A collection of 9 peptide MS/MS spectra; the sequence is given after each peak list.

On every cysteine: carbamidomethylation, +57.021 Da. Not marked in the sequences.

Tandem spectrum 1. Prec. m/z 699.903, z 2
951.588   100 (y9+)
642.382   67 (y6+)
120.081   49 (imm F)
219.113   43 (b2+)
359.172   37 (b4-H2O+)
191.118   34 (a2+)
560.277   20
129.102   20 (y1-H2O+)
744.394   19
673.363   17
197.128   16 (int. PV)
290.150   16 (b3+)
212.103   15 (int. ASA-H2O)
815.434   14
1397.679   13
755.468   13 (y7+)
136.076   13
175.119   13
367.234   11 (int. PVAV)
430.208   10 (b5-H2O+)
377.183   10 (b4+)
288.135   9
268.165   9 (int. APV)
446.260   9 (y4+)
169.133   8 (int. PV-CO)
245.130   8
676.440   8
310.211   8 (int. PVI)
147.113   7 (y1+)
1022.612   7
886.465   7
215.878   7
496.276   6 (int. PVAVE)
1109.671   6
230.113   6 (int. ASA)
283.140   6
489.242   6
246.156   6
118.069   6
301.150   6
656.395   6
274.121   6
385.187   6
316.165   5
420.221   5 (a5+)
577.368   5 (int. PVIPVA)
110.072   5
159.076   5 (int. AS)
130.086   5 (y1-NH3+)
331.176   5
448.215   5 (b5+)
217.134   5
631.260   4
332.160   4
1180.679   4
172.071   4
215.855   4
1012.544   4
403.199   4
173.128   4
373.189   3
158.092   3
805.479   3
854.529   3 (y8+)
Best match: AFASAPVIPVAVEK
Posterior probability: 0.99
Other contenders: none
Formula: C66H107N15O18
Matched intensity: 66%
Cleavages seen: 9 of 13
Residues whose order the peaks leave open: A1-F2, P9-V10, A11-E13

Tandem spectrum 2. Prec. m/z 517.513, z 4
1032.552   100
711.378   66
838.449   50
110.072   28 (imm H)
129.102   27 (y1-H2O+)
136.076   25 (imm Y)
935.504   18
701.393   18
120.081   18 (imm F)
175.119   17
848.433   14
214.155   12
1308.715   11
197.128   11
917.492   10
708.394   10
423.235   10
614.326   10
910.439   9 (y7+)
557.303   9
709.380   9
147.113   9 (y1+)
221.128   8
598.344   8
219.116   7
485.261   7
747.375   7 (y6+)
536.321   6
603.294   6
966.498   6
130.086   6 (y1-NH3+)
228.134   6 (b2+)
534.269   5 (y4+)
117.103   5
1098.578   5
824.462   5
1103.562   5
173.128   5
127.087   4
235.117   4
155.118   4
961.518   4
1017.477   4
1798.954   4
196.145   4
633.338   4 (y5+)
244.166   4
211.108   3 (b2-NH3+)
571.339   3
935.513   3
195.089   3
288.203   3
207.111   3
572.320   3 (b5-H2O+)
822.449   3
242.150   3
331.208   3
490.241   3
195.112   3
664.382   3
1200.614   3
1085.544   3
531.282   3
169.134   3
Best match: VQFSKEPNNLYNVHSYK
Posterior probability: 0.90
Other contenders: none
Formula: C94H139N25O28
Matched intensity: 22%
Cleavages seen: 6 of 16
Residues whose order the peaks leave open: V1-Q2, F3-L10, H14-Y16

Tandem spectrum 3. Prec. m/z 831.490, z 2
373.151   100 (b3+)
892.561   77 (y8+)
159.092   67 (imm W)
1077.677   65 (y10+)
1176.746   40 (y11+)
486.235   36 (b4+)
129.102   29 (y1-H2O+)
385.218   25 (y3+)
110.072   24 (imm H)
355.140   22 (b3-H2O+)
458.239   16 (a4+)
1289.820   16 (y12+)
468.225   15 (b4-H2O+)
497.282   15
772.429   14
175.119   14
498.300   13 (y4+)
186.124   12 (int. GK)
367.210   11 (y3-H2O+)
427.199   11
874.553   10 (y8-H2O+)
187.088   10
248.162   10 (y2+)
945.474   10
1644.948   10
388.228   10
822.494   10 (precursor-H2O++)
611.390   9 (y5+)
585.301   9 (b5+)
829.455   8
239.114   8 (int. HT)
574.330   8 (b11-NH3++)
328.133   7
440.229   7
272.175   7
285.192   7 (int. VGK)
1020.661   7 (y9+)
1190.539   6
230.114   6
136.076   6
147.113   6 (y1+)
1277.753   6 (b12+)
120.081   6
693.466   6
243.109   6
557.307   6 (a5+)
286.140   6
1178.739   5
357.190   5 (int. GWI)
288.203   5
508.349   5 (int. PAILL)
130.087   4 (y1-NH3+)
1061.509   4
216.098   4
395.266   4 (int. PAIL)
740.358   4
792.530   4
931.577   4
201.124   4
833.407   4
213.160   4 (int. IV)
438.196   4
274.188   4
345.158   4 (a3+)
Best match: EGWIVGKPAILLHTK
Posterior probability: 0.99
Other contenders: none
Formula: C79H128N20O19
Matched intensity: 77%
Cleavages seen: 10 of 14
Residues whose order the peaks leave open: E1-W3, P8-I10

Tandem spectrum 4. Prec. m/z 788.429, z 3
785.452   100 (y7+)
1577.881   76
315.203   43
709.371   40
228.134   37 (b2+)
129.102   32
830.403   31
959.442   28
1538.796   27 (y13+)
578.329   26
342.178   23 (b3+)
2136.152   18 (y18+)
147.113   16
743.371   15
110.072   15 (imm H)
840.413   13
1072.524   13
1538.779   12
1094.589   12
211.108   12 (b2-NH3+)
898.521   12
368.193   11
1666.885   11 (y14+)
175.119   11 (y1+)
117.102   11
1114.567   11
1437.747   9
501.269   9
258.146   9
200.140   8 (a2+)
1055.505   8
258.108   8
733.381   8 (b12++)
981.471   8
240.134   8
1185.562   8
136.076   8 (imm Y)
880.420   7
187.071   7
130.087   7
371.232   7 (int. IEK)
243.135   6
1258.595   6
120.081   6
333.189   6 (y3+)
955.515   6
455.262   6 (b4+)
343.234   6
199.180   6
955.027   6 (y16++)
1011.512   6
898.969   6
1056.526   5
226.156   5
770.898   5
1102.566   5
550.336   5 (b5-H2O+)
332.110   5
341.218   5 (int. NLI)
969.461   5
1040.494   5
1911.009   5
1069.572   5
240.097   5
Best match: VQNLIEKPQYDHLPLIEASR
Posterior probability: 0.90
Other contenders: none
Formula: C106H171N29O32
Matched intensity: 35%
Cleavages seen: 9 of 19
Residues whose order the peaks leave open: V1-Q2, I5-E6, P8-H12, P14-E17, A18-S19

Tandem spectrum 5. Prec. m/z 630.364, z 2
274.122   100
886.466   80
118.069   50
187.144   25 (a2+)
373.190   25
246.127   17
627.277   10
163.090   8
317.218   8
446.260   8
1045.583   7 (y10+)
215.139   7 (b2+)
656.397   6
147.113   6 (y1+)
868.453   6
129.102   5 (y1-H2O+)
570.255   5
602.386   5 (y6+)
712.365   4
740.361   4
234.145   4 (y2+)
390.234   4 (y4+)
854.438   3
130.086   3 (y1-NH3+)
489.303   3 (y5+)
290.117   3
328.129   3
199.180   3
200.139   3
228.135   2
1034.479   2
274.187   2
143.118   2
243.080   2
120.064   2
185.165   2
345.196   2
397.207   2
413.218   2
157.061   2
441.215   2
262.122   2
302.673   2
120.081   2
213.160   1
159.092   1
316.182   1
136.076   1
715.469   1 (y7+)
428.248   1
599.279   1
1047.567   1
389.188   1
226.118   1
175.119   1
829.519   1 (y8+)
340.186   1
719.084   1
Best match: TLTDNIIVGVSK
Posterior probability: 0.90
Other contenders: none
Formula: C55H98N14O19
Matched intensity: 16%
Cleavages seen: 8 of 11
Residues whose order the peaks leave open: T1-L2, T3-D4, G9-V10

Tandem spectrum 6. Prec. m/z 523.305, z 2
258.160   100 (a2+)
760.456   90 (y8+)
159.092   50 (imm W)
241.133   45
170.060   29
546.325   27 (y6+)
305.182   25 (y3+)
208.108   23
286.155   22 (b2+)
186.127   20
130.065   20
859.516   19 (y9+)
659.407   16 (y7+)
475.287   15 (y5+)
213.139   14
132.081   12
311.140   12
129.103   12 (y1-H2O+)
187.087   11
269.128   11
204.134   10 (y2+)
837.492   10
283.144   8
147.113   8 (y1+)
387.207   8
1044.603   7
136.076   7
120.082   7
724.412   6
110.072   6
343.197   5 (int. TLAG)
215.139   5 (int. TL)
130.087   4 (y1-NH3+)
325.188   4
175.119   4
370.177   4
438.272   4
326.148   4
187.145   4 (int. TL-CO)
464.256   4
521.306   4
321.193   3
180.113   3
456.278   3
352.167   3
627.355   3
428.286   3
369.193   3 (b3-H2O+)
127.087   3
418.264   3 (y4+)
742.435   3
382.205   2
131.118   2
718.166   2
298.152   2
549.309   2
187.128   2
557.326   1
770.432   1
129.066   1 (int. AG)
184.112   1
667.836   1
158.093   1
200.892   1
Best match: WVTLAGLTGK
Posterior probability: 0.99
Other contenders: none
Formula: C49H80N12O13
Matched intensity: 56%
Cleavages seen: 9 of 9
Residues whose order the peaks leave open: none

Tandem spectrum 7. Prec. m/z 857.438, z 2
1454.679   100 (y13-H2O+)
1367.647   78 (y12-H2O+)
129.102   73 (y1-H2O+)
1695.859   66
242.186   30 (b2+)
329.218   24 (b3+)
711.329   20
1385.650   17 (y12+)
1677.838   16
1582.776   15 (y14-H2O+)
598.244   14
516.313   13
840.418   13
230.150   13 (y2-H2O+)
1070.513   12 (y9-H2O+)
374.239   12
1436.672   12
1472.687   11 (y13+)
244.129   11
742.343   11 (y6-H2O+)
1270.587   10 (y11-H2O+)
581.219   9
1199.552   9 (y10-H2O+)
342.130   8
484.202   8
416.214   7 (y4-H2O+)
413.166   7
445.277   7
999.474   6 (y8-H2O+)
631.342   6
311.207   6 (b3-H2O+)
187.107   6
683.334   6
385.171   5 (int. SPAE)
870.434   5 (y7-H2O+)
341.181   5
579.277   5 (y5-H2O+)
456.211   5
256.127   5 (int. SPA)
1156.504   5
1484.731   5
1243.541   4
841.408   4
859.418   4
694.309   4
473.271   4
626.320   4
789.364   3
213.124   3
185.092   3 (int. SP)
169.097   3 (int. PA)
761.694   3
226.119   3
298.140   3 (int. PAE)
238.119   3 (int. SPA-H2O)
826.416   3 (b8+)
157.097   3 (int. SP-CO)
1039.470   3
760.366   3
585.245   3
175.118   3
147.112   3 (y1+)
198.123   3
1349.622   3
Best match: IKSPAEAEKYYGETK
Posterior probability: 0.90
Other contenders: none
Formula: C77H120N18O26
Matched intensity: 60%
Cleavages seen: 4 of 14
Residues whose order the peaks leave open: I1-K2, P4-E8, K9-T14

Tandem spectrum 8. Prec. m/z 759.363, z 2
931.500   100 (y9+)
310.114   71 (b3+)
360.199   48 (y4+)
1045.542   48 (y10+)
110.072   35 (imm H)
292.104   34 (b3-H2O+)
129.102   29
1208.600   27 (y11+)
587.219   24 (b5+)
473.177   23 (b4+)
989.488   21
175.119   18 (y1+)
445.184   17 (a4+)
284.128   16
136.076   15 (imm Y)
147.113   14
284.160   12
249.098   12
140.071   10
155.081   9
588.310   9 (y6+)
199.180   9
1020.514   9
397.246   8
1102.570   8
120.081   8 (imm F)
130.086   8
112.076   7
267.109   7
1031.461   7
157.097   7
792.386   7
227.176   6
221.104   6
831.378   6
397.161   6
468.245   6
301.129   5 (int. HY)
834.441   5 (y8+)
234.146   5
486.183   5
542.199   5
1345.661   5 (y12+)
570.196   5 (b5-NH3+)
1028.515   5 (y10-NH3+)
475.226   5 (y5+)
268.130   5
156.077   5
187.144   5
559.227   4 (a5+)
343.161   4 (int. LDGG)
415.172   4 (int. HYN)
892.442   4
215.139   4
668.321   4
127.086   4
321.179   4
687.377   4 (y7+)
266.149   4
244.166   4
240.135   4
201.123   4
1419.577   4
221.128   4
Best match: GDHYNPFVLDGGAR
Posterior probability: 0.99
Other contenders: none
Formula: C67H96N20O21
Matched intensity: 63%
Cleavages seen: 10 of 13
Residues whose order the peaks leave open: G1-D2, G11-A13

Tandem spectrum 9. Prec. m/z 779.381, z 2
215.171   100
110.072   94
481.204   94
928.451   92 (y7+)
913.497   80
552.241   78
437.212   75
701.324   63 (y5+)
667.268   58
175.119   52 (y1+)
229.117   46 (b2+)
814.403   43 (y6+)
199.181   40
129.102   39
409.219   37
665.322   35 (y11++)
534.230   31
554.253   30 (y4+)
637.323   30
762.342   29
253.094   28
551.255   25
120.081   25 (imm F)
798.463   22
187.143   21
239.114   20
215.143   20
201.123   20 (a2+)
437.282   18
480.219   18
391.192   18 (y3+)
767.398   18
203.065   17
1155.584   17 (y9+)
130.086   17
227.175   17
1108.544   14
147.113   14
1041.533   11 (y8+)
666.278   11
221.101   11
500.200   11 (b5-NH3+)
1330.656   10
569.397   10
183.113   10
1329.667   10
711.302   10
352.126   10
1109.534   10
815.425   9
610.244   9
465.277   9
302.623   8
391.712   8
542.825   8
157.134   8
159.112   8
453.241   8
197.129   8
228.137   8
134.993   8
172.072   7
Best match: LDSSNLNLFYSER
Posterior probability: 0.99
Other contenders: none
Formula: C68H104N18O24
Matched intensity: 27%
Cleavages seen: 9 of 12
Residues whose order the peaks leave open: L1-D2, S11-E12

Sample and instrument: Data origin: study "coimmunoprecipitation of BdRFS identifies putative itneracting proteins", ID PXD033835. This one is from Brachypodium distachyon. The study looks for proteins that interact with the Brachypodium distachyon Regulator of Stress and Flowering protein (BdRFS) in healthy leaf tissue. An N-terminally His-SUMO-tagged BdRFS, truncated by its first 45 residues to make it soluble, was used as bait for co-immunoprecipitation, and the eluted proteins were identified by LC-MS/MS. Digestion of the proteins employed trypsin. Instrument of acquisition: Q Exactive HF. Fragment m/z values are singly charged equivalents where a charge could be assigned, and as recorded otherwise.